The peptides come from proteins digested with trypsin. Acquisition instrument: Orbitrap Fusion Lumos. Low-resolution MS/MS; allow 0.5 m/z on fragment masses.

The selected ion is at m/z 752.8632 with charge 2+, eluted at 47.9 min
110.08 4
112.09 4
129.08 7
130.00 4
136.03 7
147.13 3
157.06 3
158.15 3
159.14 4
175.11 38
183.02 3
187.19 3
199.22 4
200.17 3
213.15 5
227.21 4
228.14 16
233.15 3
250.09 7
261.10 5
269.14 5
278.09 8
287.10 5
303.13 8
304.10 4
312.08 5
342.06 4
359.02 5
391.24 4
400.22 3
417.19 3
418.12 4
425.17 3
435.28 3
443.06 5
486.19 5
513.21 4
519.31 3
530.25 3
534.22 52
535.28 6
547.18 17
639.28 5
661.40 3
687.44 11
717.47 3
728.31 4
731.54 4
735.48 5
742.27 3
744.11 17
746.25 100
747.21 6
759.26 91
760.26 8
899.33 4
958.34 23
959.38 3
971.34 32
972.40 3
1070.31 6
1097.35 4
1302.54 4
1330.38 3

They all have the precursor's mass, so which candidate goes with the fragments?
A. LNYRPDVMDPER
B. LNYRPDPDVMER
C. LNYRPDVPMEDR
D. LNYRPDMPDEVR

Best fit: B

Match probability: 99%
Marked peaks: 136.03 Imm-Y | 157.06 y1-H2O | 175.11 y1 | 228.14 b2 | 287.10 y2-NH3 | 304.10 y2 | 391.24 b3 | 417.19 y3-H2O | 418.12 y3-NH3 | 519.31 a4 | 530.25 b4-NH3 | 534.22 y4 | 535.28 y4 isotope | 547.18 b4 | 639.28 y10(2+) | 687.44 y11-H2O(2+) | 728.31 y6-H2O | 742.27 b6-NH3 | 744.11 precursor-H2O(2+) | 746.25 y6 | 747.21 y6 isotope | 759.26 b6 | 760.26 b6 isotope | 958.34 y8 | 959.38 y8 isotope | 971.34 b8 | 972.40 b8 isotope | 1070.31 b9 | 1097.35 y9-NH3 | 1302.54 a11 | 1330.38 b11